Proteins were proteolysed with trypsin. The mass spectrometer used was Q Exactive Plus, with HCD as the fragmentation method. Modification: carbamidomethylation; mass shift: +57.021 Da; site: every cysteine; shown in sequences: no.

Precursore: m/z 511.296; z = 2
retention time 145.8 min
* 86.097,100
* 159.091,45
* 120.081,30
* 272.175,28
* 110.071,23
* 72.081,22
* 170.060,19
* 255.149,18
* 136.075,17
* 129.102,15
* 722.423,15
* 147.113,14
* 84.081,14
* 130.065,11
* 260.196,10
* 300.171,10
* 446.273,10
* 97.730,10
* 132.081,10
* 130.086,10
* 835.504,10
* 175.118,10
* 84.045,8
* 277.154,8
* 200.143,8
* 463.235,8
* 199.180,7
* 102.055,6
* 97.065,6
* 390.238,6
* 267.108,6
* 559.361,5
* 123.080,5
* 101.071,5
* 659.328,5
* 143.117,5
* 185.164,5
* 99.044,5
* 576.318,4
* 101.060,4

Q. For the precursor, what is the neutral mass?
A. First m/z − 1.00728, then × 2: 1020.577 Da.

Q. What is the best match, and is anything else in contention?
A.
1. WLYLWLK: 0.99

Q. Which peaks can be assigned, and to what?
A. 147.113 -> y1; 260.196 -> y2; 446.273 -> y3; 559.361 -> y4; 722.423 -> y5; 835.504 -> y6; 300.171 -> b2; 463.235 -> b3; 576.318 -> b4; 129.102 -> y1-H2O; 130.086 -> y1-NH3; 272.175 -> a2; 277.154 -> internal LY; 390.238 -> internal LYL; 84.081 -> K-NH3 immonium; 86.097 -> L/I immonium; 136.075 -> Y immonium; 159.091 -> W immonium

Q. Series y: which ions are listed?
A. y1, y2, y3, y4, y5 and y6.

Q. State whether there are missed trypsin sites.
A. The peptide contains none.